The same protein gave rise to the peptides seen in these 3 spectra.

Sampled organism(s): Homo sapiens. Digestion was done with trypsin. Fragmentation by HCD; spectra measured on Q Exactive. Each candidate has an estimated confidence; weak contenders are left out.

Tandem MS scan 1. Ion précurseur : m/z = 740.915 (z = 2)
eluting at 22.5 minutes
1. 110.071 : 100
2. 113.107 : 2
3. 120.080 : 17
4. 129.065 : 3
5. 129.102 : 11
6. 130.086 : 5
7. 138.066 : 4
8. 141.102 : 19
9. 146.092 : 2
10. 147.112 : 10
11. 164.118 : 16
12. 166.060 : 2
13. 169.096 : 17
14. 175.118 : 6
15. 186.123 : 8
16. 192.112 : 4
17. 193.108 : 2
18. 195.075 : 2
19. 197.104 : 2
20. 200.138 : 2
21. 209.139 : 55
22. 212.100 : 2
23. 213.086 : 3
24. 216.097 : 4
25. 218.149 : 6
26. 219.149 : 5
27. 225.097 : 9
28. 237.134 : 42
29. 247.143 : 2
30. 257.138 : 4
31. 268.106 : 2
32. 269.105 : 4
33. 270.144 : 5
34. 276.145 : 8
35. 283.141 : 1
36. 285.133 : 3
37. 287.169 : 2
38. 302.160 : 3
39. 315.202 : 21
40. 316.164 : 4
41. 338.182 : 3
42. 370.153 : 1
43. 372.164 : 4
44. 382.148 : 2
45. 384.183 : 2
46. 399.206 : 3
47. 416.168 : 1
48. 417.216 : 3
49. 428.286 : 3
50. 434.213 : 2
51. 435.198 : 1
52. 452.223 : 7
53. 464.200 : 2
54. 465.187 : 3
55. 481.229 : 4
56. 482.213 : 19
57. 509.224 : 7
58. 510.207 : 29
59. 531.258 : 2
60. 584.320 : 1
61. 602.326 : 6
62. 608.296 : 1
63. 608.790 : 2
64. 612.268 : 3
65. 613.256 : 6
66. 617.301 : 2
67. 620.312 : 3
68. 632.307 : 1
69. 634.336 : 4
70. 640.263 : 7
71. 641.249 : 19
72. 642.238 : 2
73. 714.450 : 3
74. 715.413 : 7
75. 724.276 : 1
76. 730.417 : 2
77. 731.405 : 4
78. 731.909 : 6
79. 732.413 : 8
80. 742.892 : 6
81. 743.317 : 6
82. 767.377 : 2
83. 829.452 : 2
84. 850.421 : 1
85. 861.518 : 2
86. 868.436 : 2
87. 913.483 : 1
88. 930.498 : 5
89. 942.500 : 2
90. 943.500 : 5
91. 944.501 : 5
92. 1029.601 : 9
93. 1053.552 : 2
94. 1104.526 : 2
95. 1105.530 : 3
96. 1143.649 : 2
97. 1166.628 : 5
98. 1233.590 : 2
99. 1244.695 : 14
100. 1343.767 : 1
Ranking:
1) HVTNPAFTK[Carbamidomethyl]LPAK: good
Peak annotations: 110.071 (imm H), 120.080 (imm F), 129.102 (y1-H2O), 130.086 (y1-NH3), 141.102 (internal PA-CO), 147.112 (y1), 169.096 (internal PA), 200.138 (y2-H2O), 209.139 (a2), 216.097 (internal TN), 218.149 (y2), 237.134 (b2), 283.141 (internal NPA), 287.169 (internal TK[Carbamidomethyl]), 315.202 (y3), 316.164 (internal PAF), 338.182 (b3), 384.183 (internal TNPA), 428.286 (y4), 434.213 (b4-H2O), 435.198 (b4-NH3), 452.223 (b4), 602.326 (internal PAFTK[Carbamidomethyl]), 620.312 (b6), 714.450 (y6), 715.413 (internal PAFTK[Carbamidomethyl]L), 731.909 (parent-H2O++), 732.413 (parent-H2O++ isotope), 767.377 (b7), 850.421 (b8-H2O), 861.518 (y7), 868.436 (b8), 1029.601 (y9), 1053.552 (b9), 1143.649 (y10), 1166.628 (b10), 1244.695 (y11), 1343.767 (y12)

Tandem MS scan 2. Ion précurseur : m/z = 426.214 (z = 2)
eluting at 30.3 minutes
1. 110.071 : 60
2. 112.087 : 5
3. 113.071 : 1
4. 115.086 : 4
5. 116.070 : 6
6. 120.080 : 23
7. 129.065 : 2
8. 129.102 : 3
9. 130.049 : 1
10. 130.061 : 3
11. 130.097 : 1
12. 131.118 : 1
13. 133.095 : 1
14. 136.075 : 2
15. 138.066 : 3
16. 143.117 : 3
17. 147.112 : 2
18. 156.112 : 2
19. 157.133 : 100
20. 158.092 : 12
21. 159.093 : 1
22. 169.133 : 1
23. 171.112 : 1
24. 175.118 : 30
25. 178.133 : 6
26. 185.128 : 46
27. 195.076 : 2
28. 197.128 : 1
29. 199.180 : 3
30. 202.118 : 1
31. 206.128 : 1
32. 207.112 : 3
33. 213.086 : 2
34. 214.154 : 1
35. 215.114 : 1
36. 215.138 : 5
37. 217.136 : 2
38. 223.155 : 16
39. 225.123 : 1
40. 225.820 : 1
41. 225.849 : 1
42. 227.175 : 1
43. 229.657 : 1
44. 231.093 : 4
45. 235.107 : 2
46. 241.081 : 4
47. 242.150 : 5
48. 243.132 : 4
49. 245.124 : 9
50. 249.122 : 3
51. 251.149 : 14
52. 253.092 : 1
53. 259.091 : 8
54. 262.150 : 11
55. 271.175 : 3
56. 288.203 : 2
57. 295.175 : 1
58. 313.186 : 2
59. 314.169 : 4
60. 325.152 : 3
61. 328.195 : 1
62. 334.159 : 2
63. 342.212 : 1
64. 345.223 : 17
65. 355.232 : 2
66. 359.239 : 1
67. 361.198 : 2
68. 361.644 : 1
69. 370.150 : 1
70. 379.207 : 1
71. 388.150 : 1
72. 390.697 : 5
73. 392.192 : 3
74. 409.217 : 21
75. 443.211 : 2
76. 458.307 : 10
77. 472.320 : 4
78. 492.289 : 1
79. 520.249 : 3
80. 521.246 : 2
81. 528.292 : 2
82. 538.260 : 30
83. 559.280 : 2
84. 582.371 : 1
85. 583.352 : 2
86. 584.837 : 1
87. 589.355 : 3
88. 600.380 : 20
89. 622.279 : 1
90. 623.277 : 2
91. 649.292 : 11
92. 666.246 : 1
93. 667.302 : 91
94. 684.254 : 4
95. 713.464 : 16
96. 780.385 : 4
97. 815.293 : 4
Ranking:
1) ALEEFSR: firm
Peak annotations: 112.087 (imm R-NH3), 120.080 (imm F), 157.133 (a2), 158.092 (y1-NH3), 159.093 (y1-NH3 isotope), 175.118 (y1), 185.128 (b2), 207.112 (internal FS-CO), 215.138 (internal LE-CO), 225.123 (internal LE-H2O), 235.107 (internal FS), 241.081 (internal EE-H2O), 243.132 (internal LE), 245.124 (y2-NH3), 259.091 (internal EE), 262.150 (y2), 314.169 (b3), 325.152 (y5-H2O++), 390.697 (y6++), 392.192 (y3-NH3), 409.217 (y3), 443.211 (b4), 520.249 (y4-H2O), 538.260 (y4), 649.292 (y5-H2O), 667.302 (y5), 780.385 (y6)

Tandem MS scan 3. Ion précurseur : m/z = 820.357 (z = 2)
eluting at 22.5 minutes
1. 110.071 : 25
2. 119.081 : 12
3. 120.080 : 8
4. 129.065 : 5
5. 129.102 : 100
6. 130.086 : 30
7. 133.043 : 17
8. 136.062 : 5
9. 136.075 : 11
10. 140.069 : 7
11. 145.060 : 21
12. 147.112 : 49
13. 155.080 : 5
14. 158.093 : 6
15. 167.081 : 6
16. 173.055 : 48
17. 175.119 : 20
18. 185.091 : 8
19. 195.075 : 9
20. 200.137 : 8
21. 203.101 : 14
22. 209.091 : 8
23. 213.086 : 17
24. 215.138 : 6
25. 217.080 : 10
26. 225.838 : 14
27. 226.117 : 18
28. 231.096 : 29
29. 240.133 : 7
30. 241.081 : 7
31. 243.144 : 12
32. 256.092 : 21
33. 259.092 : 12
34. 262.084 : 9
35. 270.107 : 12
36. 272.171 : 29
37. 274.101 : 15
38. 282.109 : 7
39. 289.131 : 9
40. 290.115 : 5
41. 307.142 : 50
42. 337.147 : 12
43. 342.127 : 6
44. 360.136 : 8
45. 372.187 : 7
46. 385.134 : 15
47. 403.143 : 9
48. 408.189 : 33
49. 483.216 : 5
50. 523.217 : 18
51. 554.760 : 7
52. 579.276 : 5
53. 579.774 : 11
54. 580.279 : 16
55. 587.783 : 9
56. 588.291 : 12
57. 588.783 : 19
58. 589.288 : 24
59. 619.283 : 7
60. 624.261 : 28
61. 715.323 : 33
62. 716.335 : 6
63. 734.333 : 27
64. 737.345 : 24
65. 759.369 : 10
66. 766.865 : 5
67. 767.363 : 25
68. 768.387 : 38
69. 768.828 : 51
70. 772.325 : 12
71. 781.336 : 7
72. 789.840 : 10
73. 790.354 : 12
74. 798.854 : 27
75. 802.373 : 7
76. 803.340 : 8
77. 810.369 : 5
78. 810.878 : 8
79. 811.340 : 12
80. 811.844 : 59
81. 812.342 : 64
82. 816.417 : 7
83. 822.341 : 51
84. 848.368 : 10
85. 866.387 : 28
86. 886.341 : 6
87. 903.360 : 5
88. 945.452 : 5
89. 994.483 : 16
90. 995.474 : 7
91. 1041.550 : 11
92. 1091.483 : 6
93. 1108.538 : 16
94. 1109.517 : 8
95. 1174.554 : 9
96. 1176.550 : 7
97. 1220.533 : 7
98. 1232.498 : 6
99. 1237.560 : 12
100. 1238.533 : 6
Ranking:
1) [Carbamyl]-ETEENKELTDTC[Carbamidomethyl]K: good
Peak annotations: 129.102 (y1-H2O), 130.086 (y1-NH3), 133.043 (imm C(cam)), 145.060 (a1), 147.112 (y1), 173.055 (b1), 256.092 (b2-H2O), 274.101 (b2), 289.131 (y2-H2O), 290.115 (y2-NH3), 307.142 (y2), 342.127 (internal TEE-H2O), 360.136 (internal TEE), 372.187 (internal ENK), 385.134 (b3-H2O), 403.143 (b3), 408.189 (y3), 523.217 (y4), 554.760 (y9++), 619.283 (y10++), 624.261 (y5), 734.333 (y12++), 737.345 (y6), 811.340 (parent-H2O++), 811.844 (parent-NH3++), 812.342 (parent-NH3++ isotope), 848.368 (y7-H2O), 866.387 (y7), 886.341 (b7-NH3), 903.360 (b7), 994.483 (y8), 1091.483 (y9-NH3), 1108.538 (y9), 1220.533 (y10-NH3), 1232.498 (b10), 1237.560 (y10)

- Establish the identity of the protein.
  SWI/SNF complex subunit SMARCC1 (SMARCC1, Q92922).

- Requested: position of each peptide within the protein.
  HVTNPAFTKLPAK (95-107), ALEEFSR (718-724), ETEENKELTDTCK (834-846).

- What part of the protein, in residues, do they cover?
  Coverage 3% (33/1105 residues).